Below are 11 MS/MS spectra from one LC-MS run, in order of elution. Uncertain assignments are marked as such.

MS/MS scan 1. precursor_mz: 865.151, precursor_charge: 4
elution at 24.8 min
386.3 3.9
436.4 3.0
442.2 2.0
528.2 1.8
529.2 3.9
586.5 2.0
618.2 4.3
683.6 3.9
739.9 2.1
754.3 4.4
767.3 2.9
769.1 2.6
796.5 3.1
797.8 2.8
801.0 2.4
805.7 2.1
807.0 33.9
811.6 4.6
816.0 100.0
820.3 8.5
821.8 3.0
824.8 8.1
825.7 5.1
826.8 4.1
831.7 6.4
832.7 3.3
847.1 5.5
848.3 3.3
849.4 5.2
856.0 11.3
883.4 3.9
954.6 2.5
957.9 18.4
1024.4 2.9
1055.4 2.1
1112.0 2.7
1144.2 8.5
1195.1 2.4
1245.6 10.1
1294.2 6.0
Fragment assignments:
m/z 618.2: y9²⁺
m/z 529.2: b3
m/z 754.3: b6
m/z 883.4: b7
m/z 954.6: b8
m/z 1055.4: b9
m/z 1245.6: b24-H3PO4²⁺
Peptide call: [TMT6plex]-VAEPGAEATS[Phospho]STGEESGSEHPPAVPM[Oxidation]HNK[TMT6plex]
Match confidence: very low, 30%
Other contenders: [TMT6plex]-VAEPGAEATSS[Phospho]TGEESGSEHPPAVPM[Oxidation]HNK[TMT6plex] (very low, 25%); [TMT6plex]-VAEPGAEATSSTGEESGS[Phospho]EHPPAVPM[Oxidation]HNK[TMT6plex] (very low, 10%); [TMT6plex]-VAEPGAEATSSTGEES[Phospho]GSEHPPAVPM[Oxidation]HNK[TMT6plex] (very low, 10%)
Measured neutral mass: 3456.575 Da

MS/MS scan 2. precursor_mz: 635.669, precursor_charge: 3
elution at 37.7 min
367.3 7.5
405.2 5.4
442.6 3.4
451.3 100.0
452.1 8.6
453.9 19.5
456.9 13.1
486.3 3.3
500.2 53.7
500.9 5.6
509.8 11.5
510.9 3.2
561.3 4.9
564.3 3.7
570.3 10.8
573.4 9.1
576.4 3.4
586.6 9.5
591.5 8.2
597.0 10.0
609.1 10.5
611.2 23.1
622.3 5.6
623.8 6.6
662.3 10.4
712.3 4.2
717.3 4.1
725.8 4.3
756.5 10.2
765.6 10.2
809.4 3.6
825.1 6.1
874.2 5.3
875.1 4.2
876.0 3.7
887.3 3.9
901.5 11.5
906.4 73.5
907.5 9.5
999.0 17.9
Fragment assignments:
m/z 712.3: y7
m/z 809.4: y8
m/z 405.2: y8²⁺
m/z 906.4: y9
m/z 622.3: y11²⁺
m/z 662.3: b4
m/z 573.4: y11-H3PO4²⁺
m/z 901.5: b6-H3PO4
m/z 451.3: b6-H3PO4²⁺
m/z 597.0: b9-H3PO4²⁺
m/z 453.9: y9²⁺ or y12³⁺
m/z 500.2: b6²⁺ or b7-H3PO4²⁺
m/z 907.5: y9+i
Peptide call: [TMT6plex]-AFVDRT[Phospho]PPPAAVAQR
Match confidence: moderate, 70%
Measured neutral mass: 1903.985 Da

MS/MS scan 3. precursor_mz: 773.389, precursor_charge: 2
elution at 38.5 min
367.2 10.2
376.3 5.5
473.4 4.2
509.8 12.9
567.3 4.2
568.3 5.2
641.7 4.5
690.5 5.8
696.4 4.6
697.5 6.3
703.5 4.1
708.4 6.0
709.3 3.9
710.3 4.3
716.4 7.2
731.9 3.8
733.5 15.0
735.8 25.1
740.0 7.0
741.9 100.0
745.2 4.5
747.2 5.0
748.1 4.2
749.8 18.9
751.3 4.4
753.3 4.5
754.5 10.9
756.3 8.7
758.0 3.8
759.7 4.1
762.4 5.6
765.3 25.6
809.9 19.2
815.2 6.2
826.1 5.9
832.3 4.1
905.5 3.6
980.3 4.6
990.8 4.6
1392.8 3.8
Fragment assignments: no assignments
Peptide call: none found
Measured neutral mass: 1544.763 Da

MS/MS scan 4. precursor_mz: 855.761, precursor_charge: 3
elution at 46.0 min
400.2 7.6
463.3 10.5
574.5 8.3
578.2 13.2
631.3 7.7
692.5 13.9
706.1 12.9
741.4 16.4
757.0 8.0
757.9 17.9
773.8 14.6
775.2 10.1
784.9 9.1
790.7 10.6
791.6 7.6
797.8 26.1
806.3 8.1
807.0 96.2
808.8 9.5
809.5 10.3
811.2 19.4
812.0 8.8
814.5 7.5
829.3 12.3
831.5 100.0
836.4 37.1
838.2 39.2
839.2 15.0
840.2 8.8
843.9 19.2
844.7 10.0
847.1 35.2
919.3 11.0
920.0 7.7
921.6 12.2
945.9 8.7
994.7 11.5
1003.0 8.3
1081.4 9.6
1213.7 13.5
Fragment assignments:
m/z 463.3: y2
m/z 578.2: y3
m/z 1213.7: y8
m/z 790.7: y11²⁺
m/z 741.4: b11²⁺
m/z 994.7: b15²⁺
m/z 809.5: b5-H2O
m/z 692.5: b11-H3PO4²⁺
m/z 773.8: b12-H3PO4²⁺
m/z 945.9: b15-H3PO4²⁺
m/z 1003.0: b16-H3PO4²⁺
m/z 921.6: y6 or b14-H2O²⁺
Peptide call: [TMT6plex]-RLSQISAGET[Phospho]EYNTQDSK[TMT6plex]
Match confidence: low, 55%
Other contenders: [TMT6plex]-RLSQIS[Phospho]AGETEYNTQDSK[TMT6plex] (very low, 15%); [TMT6plex]-RLS[Phospho]QISAGETEYNTQDSK[TMT6plex] (very low, 15%)
Source protein: Neurobeachin-like protein 1 (NBEAL1, Q6ZS30)
Measured neutral mass: 2564.261 Da

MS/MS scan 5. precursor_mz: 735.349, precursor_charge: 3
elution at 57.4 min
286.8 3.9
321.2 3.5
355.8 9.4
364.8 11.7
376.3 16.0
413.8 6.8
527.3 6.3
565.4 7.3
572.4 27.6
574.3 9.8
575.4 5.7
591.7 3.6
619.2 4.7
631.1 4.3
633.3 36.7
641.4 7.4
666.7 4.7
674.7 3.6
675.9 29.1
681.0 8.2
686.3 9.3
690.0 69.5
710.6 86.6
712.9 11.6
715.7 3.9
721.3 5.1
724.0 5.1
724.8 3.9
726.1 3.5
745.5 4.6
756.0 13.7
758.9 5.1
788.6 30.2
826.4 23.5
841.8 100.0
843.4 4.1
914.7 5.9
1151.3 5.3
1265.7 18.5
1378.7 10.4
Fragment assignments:
m/z 376.3: y1
m/z 572.4: y3
m/z 286.8: y3²⁺
m/z 826.4: y5
m/z 413.8: y5²⁺
m/z 527.3: y8²⁺
m/z 1151.3: b7
m/z 1265.7: b9
m/z 633.3: b9²⁺
m/z 1378.7: b10
m/z 690.0: b10²⁺
m/z 641.4: y4-H3PO4
m/z 721.3: y4-H2O
m/z 321.2: y4-H3PO4²⁺
m/z 364.8: y5-H3PO4²⁺
m/z 841.8: y6-H3PO4
m/z 681.0: b10-H2O²⁺
Peptide call: [TMT6plex]-NWTEDM[Oxidation]EGGISS[Phospho]PVK[TMT6plex]
Match confidence: very high, 98%
Share of listed intensity explained: 57%
Bonds covered: 5 of 14
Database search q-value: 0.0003
Source protein: Nuclear factor 1 C-type (NFIC, P08651)
Measured neutral mass: 2203.025 Da
Residues the ladder does not order: N1-E7, S11-S12, P13-V14

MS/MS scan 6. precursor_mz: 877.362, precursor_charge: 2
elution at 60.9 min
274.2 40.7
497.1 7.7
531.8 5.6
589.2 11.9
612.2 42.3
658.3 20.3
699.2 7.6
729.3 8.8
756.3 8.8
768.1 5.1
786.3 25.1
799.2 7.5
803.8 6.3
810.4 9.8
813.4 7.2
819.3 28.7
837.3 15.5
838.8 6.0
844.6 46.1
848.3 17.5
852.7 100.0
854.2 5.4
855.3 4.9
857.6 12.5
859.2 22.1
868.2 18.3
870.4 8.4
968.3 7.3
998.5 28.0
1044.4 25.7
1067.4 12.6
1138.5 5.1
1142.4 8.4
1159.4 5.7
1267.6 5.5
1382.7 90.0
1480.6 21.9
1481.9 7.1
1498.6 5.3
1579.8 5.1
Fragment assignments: no assignments
Peptide call: unidentified
Measured neutral mass: 1752.709 Da

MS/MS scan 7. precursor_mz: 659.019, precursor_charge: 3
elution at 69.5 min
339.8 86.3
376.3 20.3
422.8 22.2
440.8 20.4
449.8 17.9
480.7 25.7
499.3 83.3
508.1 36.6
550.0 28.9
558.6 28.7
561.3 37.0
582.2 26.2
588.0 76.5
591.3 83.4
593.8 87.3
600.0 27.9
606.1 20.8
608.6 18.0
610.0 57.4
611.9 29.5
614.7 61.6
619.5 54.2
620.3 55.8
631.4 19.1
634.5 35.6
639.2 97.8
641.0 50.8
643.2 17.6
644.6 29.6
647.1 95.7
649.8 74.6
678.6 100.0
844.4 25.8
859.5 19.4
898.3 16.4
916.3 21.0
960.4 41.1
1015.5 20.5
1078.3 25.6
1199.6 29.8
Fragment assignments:
m/z 678.6: y6
m/z 339.8: y6²⁺
m/z 859.5: y7
m/z 960.4: y8
m/z 480.7: y8²⁺
m/z 916.3: b8
m/z 1015.5: b9
m/z 508.1: b9²⁺
m/z 558.6: b10²⁺
m/z 649.8: b11²⁺
m/z 449.8: b8-H2O²⁺
m/z 499.3: b9-H2O²⁺
m/z 550.0: b10-H2O²⁺
m/z 1199.6: b11-H3PO4
Peptide call: [TMT6plex]-PTGSVGSTVTT[Phospho]PPPLVR
Match confidence: low, 40%
Other contenders: [TMT6plex]-FMAVSDVPSLS[Phospho]VGK[TMT6plex] (very low, 5%)
Measured neutral mass: 1974.035 Da

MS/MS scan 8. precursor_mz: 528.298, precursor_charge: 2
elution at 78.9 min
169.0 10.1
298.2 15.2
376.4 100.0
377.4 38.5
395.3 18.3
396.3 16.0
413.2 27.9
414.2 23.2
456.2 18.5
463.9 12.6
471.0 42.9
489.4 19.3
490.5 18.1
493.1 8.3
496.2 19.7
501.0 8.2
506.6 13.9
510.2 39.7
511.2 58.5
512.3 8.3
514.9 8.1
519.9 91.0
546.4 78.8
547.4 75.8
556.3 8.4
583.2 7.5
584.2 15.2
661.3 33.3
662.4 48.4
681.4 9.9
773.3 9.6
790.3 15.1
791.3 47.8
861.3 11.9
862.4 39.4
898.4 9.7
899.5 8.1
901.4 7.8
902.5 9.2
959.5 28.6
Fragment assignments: no assignments
Peptide call: no reliable match
Measured neutral mass: 1054.581 Da

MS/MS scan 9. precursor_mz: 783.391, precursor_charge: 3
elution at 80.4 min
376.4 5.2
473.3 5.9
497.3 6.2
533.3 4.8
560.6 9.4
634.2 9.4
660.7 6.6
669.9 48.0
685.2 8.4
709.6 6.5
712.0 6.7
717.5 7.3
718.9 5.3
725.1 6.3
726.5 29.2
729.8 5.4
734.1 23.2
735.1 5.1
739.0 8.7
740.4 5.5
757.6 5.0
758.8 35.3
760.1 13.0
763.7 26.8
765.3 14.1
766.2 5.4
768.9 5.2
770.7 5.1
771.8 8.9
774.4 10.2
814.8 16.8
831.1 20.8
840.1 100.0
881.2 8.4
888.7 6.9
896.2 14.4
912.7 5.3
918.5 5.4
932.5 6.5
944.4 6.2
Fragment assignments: no assignments
Peptide call: no peptide assigned
Measured neutral mass: 2347.151 Da

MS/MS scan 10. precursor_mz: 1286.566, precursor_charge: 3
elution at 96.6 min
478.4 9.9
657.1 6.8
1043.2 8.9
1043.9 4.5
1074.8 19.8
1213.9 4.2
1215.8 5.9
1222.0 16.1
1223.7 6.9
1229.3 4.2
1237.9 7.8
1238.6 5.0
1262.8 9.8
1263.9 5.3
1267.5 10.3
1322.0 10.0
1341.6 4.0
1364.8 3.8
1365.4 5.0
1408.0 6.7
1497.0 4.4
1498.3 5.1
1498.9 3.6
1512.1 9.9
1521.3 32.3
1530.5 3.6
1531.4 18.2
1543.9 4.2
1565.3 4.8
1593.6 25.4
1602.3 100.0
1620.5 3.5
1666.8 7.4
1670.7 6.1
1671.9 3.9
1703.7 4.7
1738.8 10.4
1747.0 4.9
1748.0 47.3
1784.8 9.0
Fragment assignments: no assignments
Peptide call: unidentified
Measured neutral mass: 3856.676 Da

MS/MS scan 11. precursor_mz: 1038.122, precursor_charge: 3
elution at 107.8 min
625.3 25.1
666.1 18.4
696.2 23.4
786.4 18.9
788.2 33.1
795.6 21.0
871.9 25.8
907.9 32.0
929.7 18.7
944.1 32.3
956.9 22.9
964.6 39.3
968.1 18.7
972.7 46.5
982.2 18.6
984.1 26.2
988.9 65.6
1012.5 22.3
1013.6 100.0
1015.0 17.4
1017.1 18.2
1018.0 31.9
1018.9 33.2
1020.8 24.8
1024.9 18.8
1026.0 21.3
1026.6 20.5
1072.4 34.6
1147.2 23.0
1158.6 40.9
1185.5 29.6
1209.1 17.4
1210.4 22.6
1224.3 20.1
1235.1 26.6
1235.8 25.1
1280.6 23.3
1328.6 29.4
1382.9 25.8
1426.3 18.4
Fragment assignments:
m/z 625.3: y5
m/z 696.2: y6
m/z 1072.4: y9
m/z 1185.5: y10
m/z 788.2: b4
m/z 907.9: b14²⁺
m/z 964.6: b15²⁺
m/z 1020.8: b16²⁺
m/z 1158.6: b18²⁺
m/z 1209.1: b19²⁺
m/z 1382.9: b22²⁺
m/z 1426.3: b23²⁺
m/z 1280.6: y11-H2O
Peptide call: [TMT6plex]-S[Phospho]PM[Oxidation]M[Oxidation]PENAENEGDALLQFTAEFSSR
Match confidence: high, 90%
Share of listed intensity explained: 32%
Bonds covered: 9 of 24
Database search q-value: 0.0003
Source protein: FAS-associated factor 1 (FAF1, Q9UNN5)
Measured neutral mass: 3111.344 Da
Residues the ladder does not order: S1-M4, P5-A14, Q17-F18, E21-F22, S24-R25

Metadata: The analysed material came from Homo sapiens. Conditions of this sample: strain: HEK293T; material: cells; extract: phosphopeptide enrichment (Fe-NTA); fraction: 5. enzyme=trypsin. The mass spectrometer used was Orbitrap Fusion Lumos, with CID as the fragmentation method. Fragment tolerance: 0.5 m/z.